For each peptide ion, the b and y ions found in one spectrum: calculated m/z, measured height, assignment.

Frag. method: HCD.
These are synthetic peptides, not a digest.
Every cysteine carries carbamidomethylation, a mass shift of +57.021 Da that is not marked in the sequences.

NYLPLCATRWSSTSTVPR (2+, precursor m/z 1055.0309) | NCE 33
175.119,"63.4" [y1]
272.172,"71.7" [y2]
278.114,"100.0" [b2]
371.240,"10.4" [y3]
391.198,"78.5" [b3]
639.333,"13.5" [y11^2]
674.852,"14.4" [y12^2]
859.936,"47.7" [y15^2]
916.478,"37.0" [y16^2]
1020.511,"41.9" [y9]

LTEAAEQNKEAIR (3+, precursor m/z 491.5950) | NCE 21
175.119,"0.7" [y1]
215.139,"19.2" [b2]
308.692,"0.2" [y5^2]
344.182,"1.5" [b3]
359.240,"0.8" [y3]
415.219,"1.2" [b4]
429.743,"1.0" [y7^2]
486.256,"5.0" [b5]
488.283,"1.1" [y4]
494.265,"3.5" [y8^2]
529.783,"10.9" [y9^2]
565.302,"22.6" [y10^2]
629.823,"100.0" [y11^2]
680.347,"46.8" [y12^2]
730.421,"0.7" [y6]
858.479,"0.2" [y7]

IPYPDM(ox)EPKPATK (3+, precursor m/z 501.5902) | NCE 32
147.113,"4.2" [y1]
208.629,"0.2" [y4^2]
211.144,"5.6" [b2]
248.160,"3.4" [y2]
319.198,"0.8" [y3]
321.203,"2.8" [y6^2]
374.207,"0.9" [b3]
416.250,"11.0" [y4]
459.242,"5.4" [y8^2]
516.755,"4.7" [y9^2]
544.345,"1.1" [y5]
565.282,"100.0" [y10^2]
586.287,"0.7" [b5]
628.305,"0.2" [b11^2]
641.398,"11.6" [y6]
646.813,"21.1" [y11^2]
695.340,"10.9" [y12^2]
733.323,"0.4" [b6]
770.441,"2.2" [y7]
862.365,"0.9" [b7]
917.476,"3.0" [y8]
1032.503,"3.3" [y9]
1129.556,"7.2" [y10]

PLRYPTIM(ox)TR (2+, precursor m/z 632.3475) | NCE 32
175.119,"100.0" [y1]
211.144,"35.4" [b2]
276.167,"29.2" [y2]
367.245,"78.1" [b3]
494.768,"20.1" [b8^2]
530.309,"29.6" [b4]
545.292,"13.0" [b9^2]
728.409,"23.7" [b6]
734.387,"72.7" [y6]
841.493,"32.8" [b7]
897.450,"40.9" [y7]
988.528,"14.8" [b8]

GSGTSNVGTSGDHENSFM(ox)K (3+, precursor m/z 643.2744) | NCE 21
145.061,"10.4" [b2]
147.113,"0.6" [y1]
202.082,"1.6" [b3]
303.130,"12.9" [b4]
390.162,"2.8" [b5]
441.217,"1.0" [y3]
454.700,"1.5" [y7^2]
504.205,"1.2" [b6]
512.214,"0.7" [y8^2]
528.249,"0.5" [y4]
540.724,"2.0" [y9^2]
584.240,"5.0" [y10^2]
603.273,"8.0" [b7]
634.764,"6.5" [y11^2]
642.292,"1.2" [y5]
663.275,"100.0" [y12^2]
712.809,"24.8" [y13^2]
769.831,"31.5" [y14^2]
771.334,"1.0" [y6]
813.347,"71.8" [y15^2]
863.870,"14.6" [y16^2]
892.381,"40.6" [y17^2]
1325.543,"0.8" [y12]